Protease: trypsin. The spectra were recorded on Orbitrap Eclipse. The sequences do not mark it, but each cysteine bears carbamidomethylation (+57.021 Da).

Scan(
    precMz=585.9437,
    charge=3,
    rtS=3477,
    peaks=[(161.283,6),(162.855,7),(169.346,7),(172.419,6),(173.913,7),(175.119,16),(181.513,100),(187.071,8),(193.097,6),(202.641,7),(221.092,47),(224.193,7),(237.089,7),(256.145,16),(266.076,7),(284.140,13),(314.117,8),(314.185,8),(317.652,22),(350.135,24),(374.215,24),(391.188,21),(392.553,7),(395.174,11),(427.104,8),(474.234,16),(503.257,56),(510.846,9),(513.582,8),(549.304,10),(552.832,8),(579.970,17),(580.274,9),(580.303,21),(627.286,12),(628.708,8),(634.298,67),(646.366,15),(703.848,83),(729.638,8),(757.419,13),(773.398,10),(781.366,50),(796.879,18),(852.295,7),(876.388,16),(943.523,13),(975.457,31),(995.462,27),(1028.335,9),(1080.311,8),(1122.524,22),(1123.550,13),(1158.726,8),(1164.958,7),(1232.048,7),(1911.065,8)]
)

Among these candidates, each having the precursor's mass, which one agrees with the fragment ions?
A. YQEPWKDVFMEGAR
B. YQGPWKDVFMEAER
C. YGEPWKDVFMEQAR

Option: C; peptide: YGEPWKDVFMEQAR.

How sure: confident
Assigned peaks:
175.119,y1
187.071,internal GE
193.097,a2
221.092,b2
256.145,internal PW-CO
284.140,internal PW
317.652,y5^2
350.135,b3
374.215,y3
391.188,y6^2
503.257,y4
580.274,prec-NH3^3
627.286,b10^2
634.298,y5
703.848,y11^2
773.398,internal PWKDVF
781.366,y6
796.879,y13^2
876.388,b7
975.457,b8
995.462,y8
1122.524,b9
1123.550,y9